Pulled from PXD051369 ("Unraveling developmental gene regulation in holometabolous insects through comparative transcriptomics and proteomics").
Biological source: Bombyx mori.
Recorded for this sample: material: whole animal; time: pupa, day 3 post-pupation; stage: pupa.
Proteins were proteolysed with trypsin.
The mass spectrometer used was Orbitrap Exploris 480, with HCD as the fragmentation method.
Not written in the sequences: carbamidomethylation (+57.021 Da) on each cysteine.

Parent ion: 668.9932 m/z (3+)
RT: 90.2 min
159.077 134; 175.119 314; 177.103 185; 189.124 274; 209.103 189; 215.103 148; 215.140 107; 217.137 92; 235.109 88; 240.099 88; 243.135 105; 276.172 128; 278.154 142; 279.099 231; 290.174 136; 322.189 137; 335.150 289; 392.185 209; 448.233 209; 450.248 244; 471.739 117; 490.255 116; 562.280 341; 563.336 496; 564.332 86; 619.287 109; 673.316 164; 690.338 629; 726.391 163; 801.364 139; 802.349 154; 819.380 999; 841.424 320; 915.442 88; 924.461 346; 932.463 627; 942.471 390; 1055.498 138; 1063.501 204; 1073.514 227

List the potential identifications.
AHLGALYDTMLEQNLCR 99%

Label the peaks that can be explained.
819.380: y6
690.338: y5
932.463: y7
563.336: b6
942.471: b9
924.461: b9-H2O
562.280: y4
841.424: b8
175.119: y1
335.150: y2
450.248: b5
279.099: int. YD
1073.514: b10
448.233: y3
392.185: int. LYD
1063.501: y8
209.103: b2
673.316: y5-NH3
726.391: b7
802.349: y6-NH3
801.364: y6-H2O
1055.498: b10-H2O
322.189: b3
471.739: b9++
215.140: int. LE-CO
243.135: int. LE
915.442: y7-NH3

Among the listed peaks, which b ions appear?
b2, b3, b5, b6, b7, b8, b9 and b10.